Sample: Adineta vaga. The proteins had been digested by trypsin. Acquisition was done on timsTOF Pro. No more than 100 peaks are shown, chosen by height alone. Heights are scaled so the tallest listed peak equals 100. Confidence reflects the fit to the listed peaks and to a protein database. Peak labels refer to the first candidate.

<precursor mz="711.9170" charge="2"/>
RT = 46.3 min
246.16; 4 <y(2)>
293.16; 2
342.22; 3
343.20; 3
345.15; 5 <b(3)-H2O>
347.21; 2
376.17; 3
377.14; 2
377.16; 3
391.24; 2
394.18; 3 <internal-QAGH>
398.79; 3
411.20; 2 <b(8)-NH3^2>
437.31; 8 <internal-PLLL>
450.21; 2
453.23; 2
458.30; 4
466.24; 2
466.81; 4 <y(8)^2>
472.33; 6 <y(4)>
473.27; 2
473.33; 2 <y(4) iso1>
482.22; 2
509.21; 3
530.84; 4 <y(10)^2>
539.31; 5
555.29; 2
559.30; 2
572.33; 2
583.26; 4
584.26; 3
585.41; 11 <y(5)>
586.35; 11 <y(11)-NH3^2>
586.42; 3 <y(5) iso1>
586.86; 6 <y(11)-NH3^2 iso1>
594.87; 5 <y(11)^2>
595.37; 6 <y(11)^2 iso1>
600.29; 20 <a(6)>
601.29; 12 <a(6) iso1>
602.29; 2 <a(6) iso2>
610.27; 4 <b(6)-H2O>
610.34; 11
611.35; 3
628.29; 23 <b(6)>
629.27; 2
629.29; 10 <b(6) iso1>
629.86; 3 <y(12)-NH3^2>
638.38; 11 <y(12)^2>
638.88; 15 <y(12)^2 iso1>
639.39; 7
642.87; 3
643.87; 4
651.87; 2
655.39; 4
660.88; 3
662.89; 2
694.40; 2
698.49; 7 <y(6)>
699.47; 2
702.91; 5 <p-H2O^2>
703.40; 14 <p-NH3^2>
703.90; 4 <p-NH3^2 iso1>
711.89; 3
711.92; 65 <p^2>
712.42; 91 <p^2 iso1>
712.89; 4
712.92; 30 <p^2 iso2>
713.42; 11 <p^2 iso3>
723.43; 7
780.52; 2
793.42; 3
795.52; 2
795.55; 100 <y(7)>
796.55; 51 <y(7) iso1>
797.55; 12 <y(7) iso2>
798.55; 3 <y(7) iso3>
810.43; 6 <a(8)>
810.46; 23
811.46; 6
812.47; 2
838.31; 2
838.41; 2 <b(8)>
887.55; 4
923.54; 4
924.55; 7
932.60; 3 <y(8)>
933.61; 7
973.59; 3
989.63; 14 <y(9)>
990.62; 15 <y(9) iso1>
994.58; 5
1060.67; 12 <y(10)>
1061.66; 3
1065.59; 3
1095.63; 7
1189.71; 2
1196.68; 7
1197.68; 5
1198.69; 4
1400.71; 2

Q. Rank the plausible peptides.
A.
1. FSQAGHPLLLIAR 85%
2. FSQAGHPLLLLAR 15%
I/L variants: identical fragment masses.

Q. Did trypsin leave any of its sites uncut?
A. No missed cleavages.

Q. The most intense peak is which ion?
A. m/z: 795.55 | Ion: y(7) | Description: the last 7 residues (PLLLIAR), charge 1+

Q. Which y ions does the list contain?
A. y2, y4, y5, y6, y7, y8, y9, y10, y11 and y12.